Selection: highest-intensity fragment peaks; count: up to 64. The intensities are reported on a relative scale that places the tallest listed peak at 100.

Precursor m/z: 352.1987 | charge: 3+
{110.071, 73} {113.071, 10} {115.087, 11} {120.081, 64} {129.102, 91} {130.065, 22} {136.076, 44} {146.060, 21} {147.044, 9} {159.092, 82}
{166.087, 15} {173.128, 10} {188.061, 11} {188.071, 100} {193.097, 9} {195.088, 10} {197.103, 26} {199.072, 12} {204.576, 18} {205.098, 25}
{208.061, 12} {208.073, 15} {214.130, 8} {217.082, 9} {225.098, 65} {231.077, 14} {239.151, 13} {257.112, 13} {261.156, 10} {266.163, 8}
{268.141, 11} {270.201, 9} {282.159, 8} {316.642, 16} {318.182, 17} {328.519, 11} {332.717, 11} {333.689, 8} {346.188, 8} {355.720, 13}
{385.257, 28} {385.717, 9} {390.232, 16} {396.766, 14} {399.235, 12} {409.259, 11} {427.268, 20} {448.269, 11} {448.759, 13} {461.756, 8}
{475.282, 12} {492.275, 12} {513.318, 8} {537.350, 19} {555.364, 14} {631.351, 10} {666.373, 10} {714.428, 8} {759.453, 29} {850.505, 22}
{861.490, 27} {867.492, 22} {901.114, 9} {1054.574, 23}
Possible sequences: {"ASHKGQKLW": 0.99}
Modifications: none; Molecular formula: C48H75N15O12; Calculated mass: 1053.5720 Da; Precursor error: +2.2 ppm; Taxon: Homo sapiens; Neutral mass: 1053.574 Da; Stretches of unproven order: G5-K7
Labelled peaks: 110.071 (imm(H)), 159.092 (imm(W)), 205.098 (y(1)), 268.141 (a(3)), 318.182 (y(2)), 328.519 (y(8) 3+), 427.268 (internal GQKL), 448.759 (y(7) 2+), 492.275 (y(8) 2+), 631.351 (y(5)), 759.453 (y(6)), 1054.574 (precursor)

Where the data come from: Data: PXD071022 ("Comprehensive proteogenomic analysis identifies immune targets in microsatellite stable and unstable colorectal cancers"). The sample originates from Homo sapiens. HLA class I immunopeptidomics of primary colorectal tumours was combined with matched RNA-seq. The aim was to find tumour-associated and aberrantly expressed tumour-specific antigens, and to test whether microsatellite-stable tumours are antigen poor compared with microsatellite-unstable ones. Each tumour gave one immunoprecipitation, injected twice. Experimental condition: material: primary tumor tissue (colon); clinical group: colorectal adenocarcinoma; extract: HLA class I peptides (W6/32 immunoprecipitation). Note that the peptides were measured with no protease digestion. The peptides were measured on Orbitrap Ascend.